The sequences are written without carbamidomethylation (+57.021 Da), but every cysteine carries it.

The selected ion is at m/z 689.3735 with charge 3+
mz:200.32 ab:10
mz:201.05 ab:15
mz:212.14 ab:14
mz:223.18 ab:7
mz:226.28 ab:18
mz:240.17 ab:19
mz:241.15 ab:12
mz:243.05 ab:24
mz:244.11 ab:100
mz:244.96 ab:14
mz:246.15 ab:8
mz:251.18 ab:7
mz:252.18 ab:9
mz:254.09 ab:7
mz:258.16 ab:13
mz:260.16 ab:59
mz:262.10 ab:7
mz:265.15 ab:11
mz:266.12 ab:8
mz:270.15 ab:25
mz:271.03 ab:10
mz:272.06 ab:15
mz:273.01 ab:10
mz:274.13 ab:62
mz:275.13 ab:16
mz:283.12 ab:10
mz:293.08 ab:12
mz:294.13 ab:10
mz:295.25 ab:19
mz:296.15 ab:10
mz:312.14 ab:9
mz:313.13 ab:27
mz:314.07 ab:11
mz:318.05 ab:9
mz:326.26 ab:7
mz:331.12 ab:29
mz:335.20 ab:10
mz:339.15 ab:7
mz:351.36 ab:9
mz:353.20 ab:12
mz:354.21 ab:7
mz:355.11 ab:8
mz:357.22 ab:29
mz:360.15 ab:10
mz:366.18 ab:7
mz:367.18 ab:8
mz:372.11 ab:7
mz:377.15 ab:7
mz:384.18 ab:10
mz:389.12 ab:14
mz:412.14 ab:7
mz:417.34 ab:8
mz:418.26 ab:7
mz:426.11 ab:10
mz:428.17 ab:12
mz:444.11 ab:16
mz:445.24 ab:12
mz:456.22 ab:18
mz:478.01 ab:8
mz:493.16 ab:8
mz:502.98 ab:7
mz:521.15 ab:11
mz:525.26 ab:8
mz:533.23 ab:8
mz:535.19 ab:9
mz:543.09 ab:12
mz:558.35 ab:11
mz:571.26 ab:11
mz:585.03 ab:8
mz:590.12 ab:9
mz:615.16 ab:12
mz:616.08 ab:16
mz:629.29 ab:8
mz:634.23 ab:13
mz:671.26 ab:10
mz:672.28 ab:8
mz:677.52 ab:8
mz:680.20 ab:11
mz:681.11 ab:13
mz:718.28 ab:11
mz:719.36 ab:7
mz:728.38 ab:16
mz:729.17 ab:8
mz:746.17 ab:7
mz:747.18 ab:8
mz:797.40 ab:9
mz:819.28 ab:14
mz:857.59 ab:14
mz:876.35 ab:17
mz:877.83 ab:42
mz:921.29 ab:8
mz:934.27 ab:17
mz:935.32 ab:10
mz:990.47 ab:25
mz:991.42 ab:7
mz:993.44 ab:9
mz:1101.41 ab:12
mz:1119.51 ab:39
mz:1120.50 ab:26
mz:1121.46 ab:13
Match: AKLPNATHISVDNFLNSPK
How sure: confident, 99%
Mods: none; Theoretical neutral mass: 2065.0956 Da; Error: +1.5 ppm; Explained intensity: 19%; Bond coverage: 7 of 18; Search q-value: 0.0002; From protein: PTS system mannitol-specific EIICB component (mtlA, P42956); Protein positions: 450-468
What each peak is: y4^2+ (223.18); y2 (244.11); b3 (313.13); y3 (331.12); b8^2+ (417.34); y4-17 (428.17); y5 (558.35); y7 (819.28); y16^2+ (877.83); y8 or y17^2+ (934.27)

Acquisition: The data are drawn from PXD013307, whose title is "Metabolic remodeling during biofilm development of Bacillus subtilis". This one is from Bacillus subtilis subsp. subtilis NCIB 3610 = ATCC 6051 = DSM 10. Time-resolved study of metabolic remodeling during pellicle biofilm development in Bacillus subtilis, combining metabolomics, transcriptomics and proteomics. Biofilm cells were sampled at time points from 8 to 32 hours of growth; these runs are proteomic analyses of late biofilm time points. Digestion protease: trypsin. Tandem mass spectra were obtained by HCD. Expect fragment mass errors of up to 0.5 m/z.